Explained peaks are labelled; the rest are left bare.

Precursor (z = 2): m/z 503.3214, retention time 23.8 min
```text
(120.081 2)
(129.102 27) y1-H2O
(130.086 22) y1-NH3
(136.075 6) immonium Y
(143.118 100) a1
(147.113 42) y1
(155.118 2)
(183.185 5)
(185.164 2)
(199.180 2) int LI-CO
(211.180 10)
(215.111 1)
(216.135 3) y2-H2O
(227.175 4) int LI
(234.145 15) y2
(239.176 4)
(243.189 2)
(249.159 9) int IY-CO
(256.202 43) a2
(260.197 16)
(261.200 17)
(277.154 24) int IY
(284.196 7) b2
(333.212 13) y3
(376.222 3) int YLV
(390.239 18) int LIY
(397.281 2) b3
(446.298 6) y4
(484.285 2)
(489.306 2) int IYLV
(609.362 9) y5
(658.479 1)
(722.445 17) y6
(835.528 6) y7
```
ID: (cam)-LLIYLVSK
ID confidence: 0.90
Next best: none close
Calculated mass: 1004.6270 Da
Intensity explained: 85%
Cleavages seen: 7 of 7
Observed mass: 1004.628 Da
Residues the ladder does not order: none

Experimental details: Sample details: organism: Mus musculus infected with Toxoplasma gondii; material: serum; treatment: infection with T. gondii RH tachyzoites; time: 60 h post-infection; extract: immunoprecipitation with anti-ESA mouse serum, SDS-PAGE. The proteins were cleaved with trypsin. Which instrument? Q Exactive HF.